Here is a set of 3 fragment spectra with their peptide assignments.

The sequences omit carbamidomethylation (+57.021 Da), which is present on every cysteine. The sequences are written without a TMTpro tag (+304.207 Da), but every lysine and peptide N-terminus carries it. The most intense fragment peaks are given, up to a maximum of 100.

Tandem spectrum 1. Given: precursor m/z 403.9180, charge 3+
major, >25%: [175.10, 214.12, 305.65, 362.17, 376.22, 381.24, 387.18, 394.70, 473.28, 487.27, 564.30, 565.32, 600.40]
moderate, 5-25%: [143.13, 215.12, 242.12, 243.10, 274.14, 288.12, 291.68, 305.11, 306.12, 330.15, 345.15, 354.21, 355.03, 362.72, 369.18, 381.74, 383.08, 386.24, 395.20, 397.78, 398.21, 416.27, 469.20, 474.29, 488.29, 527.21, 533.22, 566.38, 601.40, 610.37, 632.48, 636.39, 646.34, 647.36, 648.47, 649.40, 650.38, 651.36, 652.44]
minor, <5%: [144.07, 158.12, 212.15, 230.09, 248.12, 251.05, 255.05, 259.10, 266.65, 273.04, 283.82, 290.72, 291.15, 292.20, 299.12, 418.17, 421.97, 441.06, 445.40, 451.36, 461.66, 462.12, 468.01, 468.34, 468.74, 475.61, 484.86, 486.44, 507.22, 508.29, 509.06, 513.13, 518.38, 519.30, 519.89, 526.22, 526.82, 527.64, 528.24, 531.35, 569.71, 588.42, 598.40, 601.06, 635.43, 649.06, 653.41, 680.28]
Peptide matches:
1. PAHLAQLR (confidence 90%)
2. AIHPVNVR (confidence 5%)
The evidence is split between these peptides.
Chemical formula: C48[13C]7H93N15[15N]2O13 | Matched intensity: 36% | Residues the ladder does not order: P1-A2
Ions assigned (top candidate):
| m/z | ion |
|---|---|
| 175.10 | y1 |
| 288.12 | y2 |
| 305.65 | b3++ |
| 362.17 | b4++ |
| 369.18 | y6++ |
| 397.78 | b5++ |
| 416.27 | y3 |
| 473.28 | b2 |
| 474.29 | b2 isotope |
| 487.27 | y4 |
| 488.29 | y4 isotope |
| 600.40 | y5 |
| 610.37 | b3 |

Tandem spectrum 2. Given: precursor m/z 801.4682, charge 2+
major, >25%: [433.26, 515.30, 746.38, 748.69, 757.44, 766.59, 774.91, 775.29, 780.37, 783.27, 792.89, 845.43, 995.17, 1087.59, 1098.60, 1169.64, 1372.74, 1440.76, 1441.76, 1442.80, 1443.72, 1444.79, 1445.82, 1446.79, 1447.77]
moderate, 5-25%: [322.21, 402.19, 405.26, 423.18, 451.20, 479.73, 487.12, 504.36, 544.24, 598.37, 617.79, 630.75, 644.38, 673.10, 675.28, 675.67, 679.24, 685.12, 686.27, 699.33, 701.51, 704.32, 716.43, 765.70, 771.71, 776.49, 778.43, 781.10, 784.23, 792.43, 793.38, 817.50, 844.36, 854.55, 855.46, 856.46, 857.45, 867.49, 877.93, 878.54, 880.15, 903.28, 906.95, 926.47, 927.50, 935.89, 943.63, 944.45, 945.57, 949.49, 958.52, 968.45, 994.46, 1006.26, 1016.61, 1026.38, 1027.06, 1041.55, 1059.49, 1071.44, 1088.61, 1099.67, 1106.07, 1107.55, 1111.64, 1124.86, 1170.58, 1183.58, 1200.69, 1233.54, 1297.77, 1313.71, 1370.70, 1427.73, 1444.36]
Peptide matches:
1. QAGNAVLELLGGR (confidence 99%)
Chemical formula: C63[13C]7H121N19[15N]2O21 | Matched intensity: 32% | Species: Streptomyces formicae | Residues the ladder does not order: none
Ions assigned:
| m/z | ion |
|---|---|
| 402.19 | y4 |
| 405.26 | a1 |
| 433.26 | b1 |
| 487.12 | b2-NH3 |
| 504.36 | b2 |
| 515.30 | y5 |
| 544.24 | b3-NH3 |
| 644.38 | y6 |
| 675.28 | b4 |
| 746.38 | b5 |
| 757.44 | y7 |
| 792.89 | p-H2O++ |
| 817.50 | a6 |
| 845.43 | b6 |
| 856.46 | y8 |
| 857.45 | y8 isotope |
| 927.50 | y9 |
| 958.52 | b7 |
| 1041.55 | y10 |
| 1059.49 | a8 |
| 1087.59 | b8 |
| 1088.61 | b8 isotope |
| 1098.60 | y11 |
| 1099.67 | y11 isotope |
| 1169.64 | y12 |
| 1170.58 | y12 isotope |
| 1183.58 | b9-NH3 |
| 1200.69 | b9 |
| 1313.71 | b10 |
| 1370.70 | b11 |
| 1427.73 | b12 |

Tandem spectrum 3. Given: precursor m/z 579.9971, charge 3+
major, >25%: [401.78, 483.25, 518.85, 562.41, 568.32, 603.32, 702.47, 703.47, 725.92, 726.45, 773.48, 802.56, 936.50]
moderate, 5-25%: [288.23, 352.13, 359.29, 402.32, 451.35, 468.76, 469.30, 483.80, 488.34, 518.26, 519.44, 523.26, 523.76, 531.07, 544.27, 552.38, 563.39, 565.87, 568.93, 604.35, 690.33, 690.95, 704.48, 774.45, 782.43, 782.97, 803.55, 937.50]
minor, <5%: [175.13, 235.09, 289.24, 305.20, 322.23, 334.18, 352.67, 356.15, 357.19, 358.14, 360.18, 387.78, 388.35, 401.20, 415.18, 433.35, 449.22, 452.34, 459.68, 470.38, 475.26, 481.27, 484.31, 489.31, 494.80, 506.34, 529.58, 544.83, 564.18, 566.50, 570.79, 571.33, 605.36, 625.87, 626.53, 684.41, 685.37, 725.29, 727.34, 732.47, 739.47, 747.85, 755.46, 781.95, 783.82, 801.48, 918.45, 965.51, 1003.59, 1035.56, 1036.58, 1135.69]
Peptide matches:
1. AVEVVYAVDEALR (confidence 99%)
Chemical formula: C72[13C]7H129N17[15N]2O24 | Matched intensity: 50% | Species: Streptomyces formicae | Residues the ladder does not order: A1-V2, E3-V4
Ions assigned:
| m/z | ion |
|---|---|
| 175.13 | y1 |
| 288.23 | y2 |
| 352.13 | y6++ or b4++ |
| 359.29 | y3 |
| 360.18 | y3 isotope |
| 401.78 | b5++ |
| 468.76 | y8++ |
| 475.26 | b2 |
| 483.25 | b6++ |
| 488.34 | y4 |
| 489.31 | y4 isotope |
| 518.26 | y9++ |
| 603.32 | y5 |
| 625.87 | b9++ |
| 684.41 | y6-H2O |
| 685.37 | y6-H2O isotope |
| 690.33 | b10++ |
| 702.47 | y6 |
| 725.92 | b11++ |
| 773.48 | y7 |
| 774.45 | y7 isotope |
| 782.43 | b12++ |
| 802.56 | b5 |
| 803.55 | b5 isotope |
| 936.50 | y8 |
| 937.50 | y8 isotope |
| 965.51 | b6 |
| 1035.56 | y9 |
| 1036.58 | b7 |
| 1135.69 | b8 |

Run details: The sample comes from Streptomyces formicae. Sample details: material: whole-cell biomass; medium: SFM agar; time: 5 days growth. Enzyme: trypsin. Note that the data were acquired on Orbitrap Eclipse with CID fragmentation. Fragments were measured at unit resolution, so match them within 0.5 m/z.